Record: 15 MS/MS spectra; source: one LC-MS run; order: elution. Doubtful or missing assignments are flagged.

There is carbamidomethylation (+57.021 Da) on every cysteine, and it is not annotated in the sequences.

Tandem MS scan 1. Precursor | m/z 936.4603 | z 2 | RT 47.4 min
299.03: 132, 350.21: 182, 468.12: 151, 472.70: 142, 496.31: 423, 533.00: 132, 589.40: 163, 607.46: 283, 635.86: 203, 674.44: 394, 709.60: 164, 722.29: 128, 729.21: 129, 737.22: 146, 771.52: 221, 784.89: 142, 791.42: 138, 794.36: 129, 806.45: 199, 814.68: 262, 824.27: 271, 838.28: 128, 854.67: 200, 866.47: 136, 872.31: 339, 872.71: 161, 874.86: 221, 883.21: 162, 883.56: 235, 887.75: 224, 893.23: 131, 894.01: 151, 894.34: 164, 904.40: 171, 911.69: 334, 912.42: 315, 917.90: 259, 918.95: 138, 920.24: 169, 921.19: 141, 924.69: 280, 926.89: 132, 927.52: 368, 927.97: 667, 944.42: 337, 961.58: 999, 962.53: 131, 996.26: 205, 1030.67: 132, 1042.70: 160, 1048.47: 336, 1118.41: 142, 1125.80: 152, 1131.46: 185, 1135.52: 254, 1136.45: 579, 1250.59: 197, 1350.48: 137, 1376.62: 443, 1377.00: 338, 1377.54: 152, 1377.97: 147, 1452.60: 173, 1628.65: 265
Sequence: (-17.03)-QRVEAGLSSPQNTTASSR
Confidence: 0.90
Theoretical neutral mass: 1870.9133 Da | Precursor error: -3.9 ppm
Peak annotations: b3-NH3 at 350.21, a4 at 468.12, b4 at 496.31, b6-NH3 at 607.46, b7 at 737.22, b8-H2O at 806.45, b8 at 824.27, b9-NH3 at 894.34, b9 at 911.69, parent-H2O^2+ at 927.52, y9-NH3 at 944.42, y9 at 961.58, y9 iso1 at 962.53, y10 at 1048.47, b11-H2O or y11-NH3 at 1118.41, y11 at 1135.52, b11 at 1136.45, b12 at 1250.59, y14 at 1376.62, b14 at 1452.60

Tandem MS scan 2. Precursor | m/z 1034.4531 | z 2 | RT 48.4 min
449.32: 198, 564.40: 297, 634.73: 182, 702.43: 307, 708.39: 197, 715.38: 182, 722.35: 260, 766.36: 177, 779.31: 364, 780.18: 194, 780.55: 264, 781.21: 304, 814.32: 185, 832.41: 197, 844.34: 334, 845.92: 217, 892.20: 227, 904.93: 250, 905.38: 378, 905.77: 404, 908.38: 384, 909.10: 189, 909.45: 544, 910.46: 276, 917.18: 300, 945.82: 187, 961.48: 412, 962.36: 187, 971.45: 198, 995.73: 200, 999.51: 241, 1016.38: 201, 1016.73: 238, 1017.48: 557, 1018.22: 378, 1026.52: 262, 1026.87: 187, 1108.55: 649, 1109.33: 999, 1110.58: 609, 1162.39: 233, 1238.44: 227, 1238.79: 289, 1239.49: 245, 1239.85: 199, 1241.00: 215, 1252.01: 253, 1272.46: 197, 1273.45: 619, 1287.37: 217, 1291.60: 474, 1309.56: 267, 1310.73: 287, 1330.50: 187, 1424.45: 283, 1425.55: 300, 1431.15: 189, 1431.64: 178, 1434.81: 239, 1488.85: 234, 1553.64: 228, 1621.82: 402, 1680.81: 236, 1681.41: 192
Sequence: FLQQQDAEAEEGSADQSSK
Confidence: 0.90
Theoretical neutral mass: 2066.9029 Da | Precursor error: -5.4 ppm | Protein's organism: Prymnesium parvum
Peak annotations: y4 at 449.32, y5 at 564.40, y7 at 722.35, y8 at 779.31, y8 iso1 at 780.18, b7-NH3 at 814.32, y9 at 908.38, y11 at 1108.55, b11-NH3 at 1272.46

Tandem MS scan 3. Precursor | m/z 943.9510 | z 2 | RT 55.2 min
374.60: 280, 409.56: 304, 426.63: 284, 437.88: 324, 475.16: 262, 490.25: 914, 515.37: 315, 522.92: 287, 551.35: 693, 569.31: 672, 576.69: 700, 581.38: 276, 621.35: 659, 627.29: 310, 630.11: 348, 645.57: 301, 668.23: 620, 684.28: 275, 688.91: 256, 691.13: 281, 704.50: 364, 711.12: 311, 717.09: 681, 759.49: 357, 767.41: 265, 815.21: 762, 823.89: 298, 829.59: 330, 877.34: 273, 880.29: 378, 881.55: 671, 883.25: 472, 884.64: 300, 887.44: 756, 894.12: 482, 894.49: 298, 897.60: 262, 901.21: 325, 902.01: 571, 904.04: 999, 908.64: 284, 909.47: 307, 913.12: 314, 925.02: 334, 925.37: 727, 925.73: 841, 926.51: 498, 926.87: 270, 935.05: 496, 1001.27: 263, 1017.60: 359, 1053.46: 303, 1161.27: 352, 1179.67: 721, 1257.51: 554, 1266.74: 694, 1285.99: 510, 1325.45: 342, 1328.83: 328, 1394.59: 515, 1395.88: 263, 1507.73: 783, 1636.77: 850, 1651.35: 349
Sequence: LHELQSYEQEAQQQR
Confidence: 0.99
Theoretical neutral mass: 1885.8919 Da | Precursor error: -2.3 ppm | Protein's organism: Prymnesium parvum
Peak annotations: b4-H2O at 475.16, y9-H2O^2+ at 581.38, b5 at 621.35, y11-H2O^2+ at 688.91, y6 at 759.49, y7 at 887.44, parent-H2O^2+ at 935.05, y9 at 1179.67, b10 at 1257.51, y10 at 1266.74, y11 at 1394.59, y12 at 1507.73, y13 at 1636.77

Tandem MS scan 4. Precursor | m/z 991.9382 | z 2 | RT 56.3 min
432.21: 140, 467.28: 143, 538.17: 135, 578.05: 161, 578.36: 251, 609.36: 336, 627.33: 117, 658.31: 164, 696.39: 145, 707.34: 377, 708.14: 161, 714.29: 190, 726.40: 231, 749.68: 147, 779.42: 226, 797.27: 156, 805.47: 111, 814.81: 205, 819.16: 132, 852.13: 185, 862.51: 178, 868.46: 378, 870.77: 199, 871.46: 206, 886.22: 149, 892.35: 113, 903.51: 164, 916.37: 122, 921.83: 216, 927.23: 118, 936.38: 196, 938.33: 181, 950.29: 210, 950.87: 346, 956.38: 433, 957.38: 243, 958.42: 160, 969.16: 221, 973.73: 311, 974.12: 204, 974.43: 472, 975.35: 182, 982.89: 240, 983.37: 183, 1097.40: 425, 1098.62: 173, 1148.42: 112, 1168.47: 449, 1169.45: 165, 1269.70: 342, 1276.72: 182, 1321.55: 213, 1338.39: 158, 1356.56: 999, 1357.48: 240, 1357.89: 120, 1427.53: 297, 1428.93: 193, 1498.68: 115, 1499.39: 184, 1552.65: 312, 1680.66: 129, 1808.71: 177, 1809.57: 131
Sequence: EILEAASTAM(+15.99)DQEM(+15.99)QQR
Confidence: 0.99
Theoretical neutral mass: 1981.8721 Da | Precursor error: -5.2 ppm | Protein's organism: Prymnesium parvum
Peak annotations: b4-H2O at 467.28, b5-H2O at 538.17, y4 at 578.36, b6-H2O at 609.36, b6 at 627.33, b7-H2O at 696.39, y5 at 707.34, y5 iso1 at 708.14, b7 at 714.29, b8-H2O at 797.27, b9-H2O at 868.46, y7 at 950.29, parent-H2O^2+ at 982.89, y8 at 1097.40, b11 at 1148.42, y9 at 1168.47, y9 iso1 at 1169.45, y10 at 1269.70, b12 at 1276.72, y11 at 1356.56, y11 iso1 at 1357.48, y12 at 1427.53, y13 at 1498.68, b14 at 1552.65, b15 at 1680.66, b16 at 1808.71, b16 iso1 at 1809.57

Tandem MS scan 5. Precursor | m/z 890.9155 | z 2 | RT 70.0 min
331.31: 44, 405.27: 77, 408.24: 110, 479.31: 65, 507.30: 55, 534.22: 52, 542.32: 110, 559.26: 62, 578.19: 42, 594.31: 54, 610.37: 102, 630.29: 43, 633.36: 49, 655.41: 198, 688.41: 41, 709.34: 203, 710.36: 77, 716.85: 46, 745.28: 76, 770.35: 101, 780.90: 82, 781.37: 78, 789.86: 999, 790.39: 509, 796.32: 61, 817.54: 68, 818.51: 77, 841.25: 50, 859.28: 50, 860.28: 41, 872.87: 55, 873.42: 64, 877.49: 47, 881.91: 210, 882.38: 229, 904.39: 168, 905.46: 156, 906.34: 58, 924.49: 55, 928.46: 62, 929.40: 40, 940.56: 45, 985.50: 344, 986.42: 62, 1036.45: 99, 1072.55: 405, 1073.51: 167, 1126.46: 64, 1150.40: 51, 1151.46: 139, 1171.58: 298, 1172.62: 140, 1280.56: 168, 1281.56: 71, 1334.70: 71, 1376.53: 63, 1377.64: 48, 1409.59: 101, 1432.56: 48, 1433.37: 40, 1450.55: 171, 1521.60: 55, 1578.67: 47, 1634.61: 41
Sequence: AMPFYVSGSADLHGSNK
Confidence: 0.99
Theoretical neutral mass: 1779.8250 Da | Precursor error: -4.8 ppm | Protein's organism: Prymnesium parvum
Peak annotations: y3-NH3 at 331.31, y4 at 405.27, y5 at 542.32, b5 at 610.37, y6 at 655.41, b6 at 709.34, b6 iso1 at 710.36, y7 at 770.35, y15-H2O^2+ at 780.90, y15^2+ at 789.86, b7 at 796.32, parent-H2O^2+ at 881.91, y9 at 928.46, y9 iso1 at 929.40, b9 at 940.56, y10 at 985.50, y10 iso1 at 986.42, y11 at 1072.55, y11 iso1 at 1073.51, b11 at 1126.46, y12 at 1171.58, y12 iso1 at 1172.62, y13 at 1334.70, y15 at 1578.67

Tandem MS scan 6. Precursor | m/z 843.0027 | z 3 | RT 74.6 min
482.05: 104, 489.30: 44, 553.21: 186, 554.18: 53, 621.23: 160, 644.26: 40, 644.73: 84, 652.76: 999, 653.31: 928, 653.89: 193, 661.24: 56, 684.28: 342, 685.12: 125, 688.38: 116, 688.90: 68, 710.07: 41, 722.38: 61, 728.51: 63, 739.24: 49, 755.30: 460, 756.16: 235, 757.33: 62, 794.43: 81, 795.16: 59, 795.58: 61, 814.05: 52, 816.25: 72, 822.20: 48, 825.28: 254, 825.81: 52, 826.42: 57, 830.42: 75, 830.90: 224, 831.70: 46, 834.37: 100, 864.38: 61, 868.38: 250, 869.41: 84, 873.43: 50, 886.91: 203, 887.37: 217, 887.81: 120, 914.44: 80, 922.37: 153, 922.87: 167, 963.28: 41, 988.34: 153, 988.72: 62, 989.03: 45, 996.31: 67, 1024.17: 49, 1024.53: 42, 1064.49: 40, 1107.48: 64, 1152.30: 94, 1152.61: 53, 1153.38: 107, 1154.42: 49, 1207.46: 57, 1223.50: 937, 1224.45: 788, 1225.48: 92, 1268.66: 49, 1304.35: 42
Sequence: GQEMCDHYMAPPNQLAMACM(+15.99)R
Confidence: 0.90
Theoretical neutral mass: 2526.0041 Da | Precursor error: -7.0 ppm | Protein's organism: Prymnesium parvum
Peak annotations: y3 at 482.05, y4 at 553.21, y4 iso1 at 554.18, y11^2+ at 652.76, y5 at 684.28, y5 iso1 at 685.12, y12^2+ at 688.38, y6 at 755.30, y6 iso1 at 756.16, y7 at 868.38, y7 iso1 at 869.41, b15^2+ at 886.91, b16^2+ at 922.87, b17^2+ at 988.34, b9 at 1152.30, y10 at 1207.46, b10 at 1223.50, b10 iso1 at 1224.45

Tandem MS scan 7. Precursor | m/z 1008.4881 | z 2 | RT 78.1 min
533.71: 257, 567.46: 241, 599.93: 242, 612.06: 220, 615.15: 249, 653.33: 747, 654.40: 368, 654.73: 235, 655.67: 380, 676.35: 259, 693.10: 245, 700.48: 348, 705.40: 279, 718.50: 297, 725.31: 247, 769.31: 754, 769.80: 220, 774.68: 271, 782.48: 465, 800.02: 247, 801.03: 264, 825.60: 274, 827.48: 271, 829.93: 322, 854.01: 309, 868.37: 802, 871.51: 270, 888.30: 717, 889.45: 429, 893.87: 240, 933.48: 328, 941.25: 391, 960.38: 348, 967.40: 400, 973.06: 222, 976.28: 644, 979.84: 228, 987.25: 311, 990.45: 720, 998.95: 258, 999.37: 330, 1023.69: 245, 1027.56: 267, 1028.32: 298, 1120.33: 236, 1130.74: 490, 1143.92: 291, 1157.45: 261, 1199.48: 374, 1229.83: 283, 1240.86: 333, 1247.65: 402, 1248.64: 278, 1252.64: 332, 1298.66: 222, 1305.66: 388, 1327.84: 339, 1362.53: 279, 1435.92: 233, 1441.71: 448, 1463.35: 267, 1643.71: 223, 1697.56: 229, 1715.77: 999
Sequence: TGTLTTNQMTVVSM(+15.99)AYPGK
Confidence: 0.90
Theoretical neutral mass: 2014.9704 Da | Precursor error: -4.3 ppm | Protein's organism: Prymnesium parvum
Peak annotations: y7 at 769.31, y8 at 868.37, y9 at 967.40, parent-H2O^2+ at 999.37, y11 at 1199.48, b12 at 1247.65, b12 iso1 at 1248.64, y12 at 1327.84, y13 at 1441.71, y15 at 1643.71, b16 at 1715.77

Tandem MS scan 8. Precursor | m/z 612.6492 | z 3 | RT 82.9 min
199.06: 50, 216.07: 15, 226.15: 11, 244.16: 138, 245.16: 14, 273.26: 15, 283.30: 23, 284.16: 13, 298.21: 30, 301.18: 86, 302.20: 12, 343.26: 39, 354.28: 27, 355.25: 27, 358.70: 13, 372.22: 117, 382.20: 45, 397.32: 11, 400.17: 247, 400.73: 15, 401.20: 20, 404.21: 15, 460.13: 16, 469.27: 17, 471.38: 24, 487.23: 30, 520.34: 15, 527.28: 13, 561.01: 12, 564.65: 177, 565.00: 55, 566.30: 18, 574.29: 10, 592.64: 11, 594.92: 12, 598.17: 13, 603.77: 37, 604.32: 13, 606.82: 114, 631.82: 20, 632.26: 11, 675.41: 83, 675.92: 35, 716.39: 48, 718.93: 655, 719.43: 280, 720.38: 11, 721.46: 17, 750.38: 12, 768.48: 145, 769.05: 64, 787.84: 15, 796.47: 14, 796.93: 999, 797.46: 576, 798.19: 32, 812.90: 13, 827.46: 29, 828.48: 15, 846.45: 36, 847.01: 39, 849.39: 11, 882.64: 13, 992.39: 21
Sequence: SGVGVSSMGVMKPELVMK
Confidence: 0.99
Theoretical neutral mass: 1834.9355 Da | Precursor error: -5.3 ppm | Protein's organism: Prymnesium parvum
Peak annotations: b3 at 244.16, b4 at 301.18, a5 or y10-H2O^3+ at 372.22, b5 at 400.17, b6 at 487.23, y16^3+ at 564.65, parent-H2O^3+ at 606.82, y12^2+ at 675.41, y6 at 716.39, y13^2+ at 718.93, y14^2+ at 768.48, y15^2+ at 796.93, y7-NH3 at 827.46, y7-NH3 iso1 at 828.48, y16^2+ at 846.45, b11 at 992.39

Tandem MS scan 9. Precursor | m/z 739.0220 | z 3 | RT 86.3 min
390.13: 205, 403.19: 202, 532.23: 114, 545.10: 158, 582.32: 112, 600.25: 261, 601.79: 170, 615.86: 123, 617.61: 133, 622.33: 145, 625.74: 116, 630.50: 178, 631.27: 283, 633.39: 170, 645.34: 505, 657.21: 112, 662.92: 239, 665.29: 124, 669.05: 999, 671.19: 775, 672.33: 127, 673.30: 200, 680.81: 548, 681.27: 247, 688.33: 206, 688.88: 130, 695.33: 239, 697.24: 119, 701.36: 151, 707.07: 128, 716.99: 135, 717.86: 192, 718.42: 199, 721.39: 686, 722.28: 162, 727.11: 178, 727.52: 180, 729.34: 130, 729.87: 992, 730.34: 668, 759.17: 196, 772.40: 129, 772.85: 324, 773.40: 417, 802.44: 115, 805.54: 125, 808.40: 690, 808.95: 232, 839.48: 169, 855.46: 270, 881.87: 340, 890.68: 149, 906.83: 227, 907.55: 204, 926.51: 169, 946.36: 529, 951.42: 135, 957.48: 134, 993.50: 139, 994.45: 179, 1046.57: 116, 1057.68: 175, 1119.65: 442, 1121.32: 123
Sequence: (-17.03)-QVLEM(+15.99)AALASNAANKDDAIDR
Confidence: 0.90
Theoretical neutral mass: 2214.0587 Da | Precursor error: -6.5 ppm | Protein's organism: Prymnesium parvum
Peak annotations: y3 at 403.19, y10^2+ at 545.10, b5 at 600.25, y11^2+ at 601.79, y12^2+ at 645.34, y19^3+ at 669.05, b6 at 671.19, b6 iso1 at 672.33, y13^2+ at 680.81, y15^2+ at 772.85, y16^2+ at 808.40, b8 at 855.46, y17^2+ at 881.87, b18^2+ at 906.83, b9 at 926.51, y8 at 946.36

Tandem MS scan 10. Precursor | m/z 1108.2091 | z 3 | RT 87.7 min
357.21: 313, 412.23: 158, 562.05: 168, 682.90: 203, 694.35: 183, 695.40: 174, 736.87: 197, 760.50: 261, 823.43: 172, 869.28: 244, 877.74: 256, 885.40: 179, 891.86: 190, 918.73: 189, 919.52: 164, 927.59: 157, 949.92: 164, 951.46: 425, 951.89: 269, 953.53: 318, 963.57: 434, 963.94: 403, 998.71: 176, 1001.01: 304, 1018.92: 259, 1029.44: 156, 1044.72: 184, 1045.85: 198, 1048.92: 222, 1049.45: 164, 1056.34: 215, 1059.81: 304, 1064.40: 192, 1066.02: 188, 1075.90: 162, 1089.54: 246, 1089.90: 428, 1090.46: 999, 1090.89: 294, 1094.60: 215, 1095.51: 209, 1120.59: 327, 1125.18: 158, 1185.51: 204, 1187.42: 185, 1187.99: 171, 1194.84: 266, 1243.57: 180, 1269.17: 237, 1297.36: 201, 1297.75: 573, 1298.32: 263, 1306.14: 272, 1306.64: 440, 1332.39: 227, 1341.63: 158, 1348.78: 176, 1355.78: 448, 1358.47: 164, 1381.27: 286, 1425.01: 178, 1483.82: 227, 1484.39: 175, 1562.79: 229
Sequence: LNEQQVQLLQQVM(+15.99)SEHDVGAGQNVVTQGEK
Confidence: 0.90
Theoretical neutral mass: 3321.6259 Da | Precursor error: -6.2 ppm | Protein's organism: Prymnesium parvum
Peak annotations: b3 at 357.21, b6-H2O at 694.35, y7 at 760.50, b7-NH3 at 823.43, y18^2+ at 951.46, b8 at 953.53, y19^2+ at 1001.01, b17^2+ at 1018.92, b18-H2O^2+ or y10 at 1059.81, y22^2+ at 1185.51, b10 at 1194.84, y24-H2O^2+ at 1297.36, y24^2+ at 1306.64, y25^2+ at 1355.78, b25^2+ at 1381.27, y27^2+ at 1483.82

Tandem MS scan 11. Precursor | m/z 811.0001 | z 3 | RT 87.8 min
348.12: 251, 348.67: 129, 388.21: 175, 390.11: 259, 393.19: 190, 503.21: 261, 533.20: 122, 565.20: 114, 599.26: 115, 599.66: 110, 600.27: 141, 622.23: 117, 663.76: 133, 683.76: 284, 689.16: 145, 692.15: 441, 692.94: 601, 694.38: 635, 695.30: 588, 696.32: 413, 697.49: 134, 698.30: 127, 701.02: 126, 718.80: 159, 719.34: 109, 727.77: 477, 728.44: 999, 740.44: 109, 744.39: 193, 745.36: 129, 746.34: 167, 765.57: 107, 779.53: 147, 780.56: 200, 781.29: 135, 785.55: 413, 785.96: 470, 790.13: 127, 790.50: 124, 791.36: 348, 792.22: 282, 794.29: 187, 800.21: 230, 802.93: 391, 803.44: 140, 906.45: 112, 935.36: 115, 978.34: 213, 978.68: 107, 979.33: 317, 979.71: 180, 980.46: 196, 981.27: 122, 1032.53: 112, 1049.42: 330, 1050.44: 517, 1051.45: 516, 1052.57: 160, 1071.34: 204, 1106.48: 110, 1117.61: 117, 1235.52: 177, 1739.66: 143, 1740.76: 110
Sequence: FQCEGWGLAGQCNDNPGFM(+15.99)AR
Confidence: 0.90
Theoretical neutral mass: 2429.9940 Da | Precursor error: -6.4 ppm | Protein's organism: Prymnesium parvum
Peak annotations: y3 at 393.19, b4 at 565.20, y10^2+ at 599.26, b5 at 622.23, y11^2+ at 663.76, y12^2+ at 692.15, y6 at 694.38, y13^2+ at 727.77, y7-NH3 or b6-NH3 at 791.36, b14-H2O^2+ or y15-H2O^2+ at 803.44, y8-NH3 at 906.45, b8 at 978.34, b9 at 1049.42, b10 at 1106.48

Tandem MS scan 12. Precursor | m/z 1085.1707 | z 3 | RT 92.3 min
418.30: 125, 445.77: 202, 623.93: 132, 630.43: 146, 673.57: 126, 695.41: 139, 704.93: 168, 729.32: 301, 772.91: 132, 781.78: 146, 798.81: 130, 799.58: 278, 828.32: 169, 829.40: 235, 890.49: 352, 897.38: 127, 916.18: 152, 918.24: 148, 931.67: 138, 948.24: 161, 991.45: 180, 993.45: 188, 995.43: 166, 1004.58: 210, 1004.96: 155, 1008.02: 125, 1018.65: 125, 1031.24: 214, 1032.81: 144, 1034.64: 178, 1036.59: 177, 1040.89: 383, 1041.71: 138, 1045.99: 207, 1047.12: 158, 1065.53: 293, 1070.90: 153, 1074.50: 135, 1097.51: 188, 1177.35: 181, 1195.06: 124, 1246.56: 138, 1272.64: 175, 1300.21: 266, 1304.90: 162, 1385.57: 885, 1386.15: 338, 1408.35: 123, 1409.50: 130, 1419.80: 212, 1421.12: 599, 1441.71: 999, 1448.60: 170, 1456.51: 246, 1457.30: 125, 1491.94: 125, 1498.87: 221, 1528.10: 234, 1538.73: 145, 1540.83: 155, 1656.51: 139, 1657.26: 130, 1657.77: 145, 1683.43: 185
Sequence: AQAAAAGNDDM(+15.99)MGGMGMSPNLEINPTHPVVLK
Confidence: 0.45
Alternative assignments: AQAAAAGNDDMM(+15.99)GGMGMSPNLEINPTHPVVLK [0.35]; AQAAAAGNDDMMGGMGM(+15.99)SPNLEINPTHPVVLK [0.05]
Protein's organism: Prymnesium parvum
Peak annotations (best match): y8^2+ at 445.77, y11^2+ at 623.93, b17^2+ at 798.81, y8 at 890.49, y29^3+ or b21-H2O^2+ at 995.43, y9 or b21^2+ at 1004.58, y20^2+ at 1045.99, y11 at 1246.56, b26-H2O^2+ at 1272.64, y24^2+ at 1300.21, y26^2+ at 1385.57, b15 at 1408.35, b15 iso1 at 1409.50, y27^2+ at 1421.12, y28^2+ at 1456.51, y30^2+ at 1528.10, y15 at 1657.77, b18 at 1683.43

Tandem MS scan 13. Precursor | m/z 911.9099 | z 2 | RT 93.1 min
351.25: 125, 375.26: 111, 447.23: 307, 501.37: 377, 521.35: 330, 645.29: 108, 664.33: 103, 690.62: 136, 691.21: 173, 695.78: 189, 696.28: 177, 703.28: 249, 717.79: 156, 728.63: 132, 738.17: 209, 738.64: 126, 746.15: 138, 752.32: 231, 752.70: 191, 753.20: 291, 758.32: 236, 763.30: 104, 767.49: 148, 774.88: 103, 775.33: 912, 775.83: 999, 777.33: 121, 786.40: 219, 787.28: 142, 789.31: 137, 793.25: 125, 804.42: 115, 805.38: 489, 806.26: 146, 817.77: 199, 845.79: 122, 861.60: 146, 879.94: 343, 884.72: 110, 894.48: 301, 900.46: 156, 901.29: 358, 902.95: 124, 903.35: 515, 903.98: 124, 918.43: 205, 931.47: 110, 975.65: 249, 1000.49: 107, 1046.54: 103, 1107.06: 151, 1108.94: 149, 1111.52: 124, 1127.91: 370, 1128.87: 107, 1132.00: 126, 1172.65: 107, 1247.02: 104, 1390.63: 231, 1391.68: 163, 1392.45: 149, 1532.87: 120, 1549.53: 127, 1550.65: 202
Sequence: CLPESNM(+15.99)NGPWGLGFK
Confidence: 0.90
Theoretical neutral mass: 1821.8178 Da | Precursor error: -6.9 ppm | Protein's organism: Prymnesium parvum
Peak annotations: y3 at 351.25, y4-NH3 at 447.23, y5 at 521.35, y14^2+ at 775.83, y7-H2O at 786.40, y7-H2O iso1 at 787.28, y7 at 804.42, y8 at 861.60, parent-H2O^2+ at 903.35, y9 at 975.65, y14 at 1549.53

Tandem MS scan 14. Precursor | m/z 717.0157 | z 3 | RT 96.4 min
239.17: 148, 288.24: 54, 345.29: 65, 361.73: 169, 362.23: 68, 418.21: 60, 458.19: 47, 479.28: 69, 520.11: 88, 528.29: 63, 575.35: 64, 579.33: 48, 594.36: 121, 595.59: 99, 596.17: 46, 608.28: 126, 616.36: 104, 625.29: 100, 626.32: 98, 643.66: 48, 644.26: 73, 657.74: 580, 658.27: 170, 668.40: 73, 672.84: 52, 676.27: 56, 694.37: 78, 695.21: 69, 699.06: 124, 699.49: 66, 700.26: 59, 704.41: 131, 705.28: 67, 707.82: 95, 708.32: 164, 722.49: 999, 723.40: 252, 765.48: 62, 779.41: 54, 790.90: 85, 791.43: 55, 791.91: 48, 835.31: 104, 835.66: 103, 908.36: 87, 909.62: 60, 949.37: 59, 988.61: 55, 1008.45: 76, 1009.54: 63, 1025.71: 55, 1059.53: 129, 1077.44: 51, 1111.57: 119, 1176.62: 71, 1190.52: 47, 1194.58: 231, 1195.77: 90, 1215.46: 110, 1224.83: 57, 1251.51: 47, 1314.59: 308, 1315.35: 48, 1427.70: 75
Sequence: M(+15.99)PYWEGQSYGVIPPGINPK
Confidence: 0.90
Theoretical neutral mass: 2148.0350 Da | Precursor error: -4.5 ppm | Protein's organism: Prymnesium parvum
Peak annotations: y7^2+ at 361.73, y5 at 528.29, b4 at 594.36, b10^2+ at 608.28, y6 at 625.29, b11^2+ at 657.74, y7-H2O at 704.41, y7 at 722.49, y8 at 835.31, b7 at 908.36, b10 at 1215.46, b11 at 1314.59, b12 at 1427.70

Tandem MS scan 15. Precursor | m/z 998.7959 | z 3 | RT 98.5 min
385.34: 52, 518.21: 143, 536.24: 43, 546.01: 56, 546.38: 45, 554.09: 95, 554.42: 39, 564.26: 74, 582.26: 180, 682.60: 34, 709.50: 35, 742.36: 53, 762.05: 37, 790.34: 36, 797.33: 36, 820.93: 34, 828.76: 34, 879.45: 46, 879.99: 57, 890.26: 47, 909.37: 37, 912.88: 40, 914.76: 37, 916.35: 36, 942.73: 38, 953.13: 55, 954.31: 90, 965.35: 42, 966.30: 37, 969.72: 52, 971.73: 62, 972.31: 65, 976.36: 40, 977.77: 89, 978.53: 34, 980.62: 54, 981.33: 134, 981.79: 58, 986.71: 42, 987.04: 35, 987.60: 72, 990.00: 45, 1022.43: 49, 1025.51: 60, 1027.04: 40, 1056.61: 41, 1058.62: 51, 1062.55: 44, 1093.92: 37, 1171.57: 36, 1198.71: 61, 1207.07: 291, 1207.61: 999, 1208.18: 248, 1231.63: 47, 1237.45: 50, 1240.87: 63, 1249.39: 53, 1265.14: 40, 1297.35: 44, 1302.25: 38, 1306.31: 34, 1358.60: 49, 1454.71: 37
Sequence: SSM(+15.99)M(+15.99)IPSDALGDTKGNGCDDIDALILPR
Confidence: 0.90
Theoretical neutral mass: 2993.3780 Da | Precursor error: -4.1 ppm | Protein's organism: Prymnesium parvum
Peak annotations: y3 at 385.34, a5 at 554.09, b5-H2O at 564.26, b5 at 582.26, y6 at 682.60, y16^2+ at 879.45, y9 at 1025.51, y23^2+ at 1207.07, b12 at 1237.45

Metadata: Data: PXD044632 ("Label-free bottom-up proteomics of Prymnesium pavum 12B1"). Organism of origin: Prymnesium parvum. Experimental condition: strain: 12B1; material: lyophilized cell pellet; extract: tryptic peptides (urea/SDS lysate). The peptides come from proteins digested with trypsin. Instrument: Orbitrap Fusion (fragmentation by CID). Fragment tolerance: 0.5 m/z.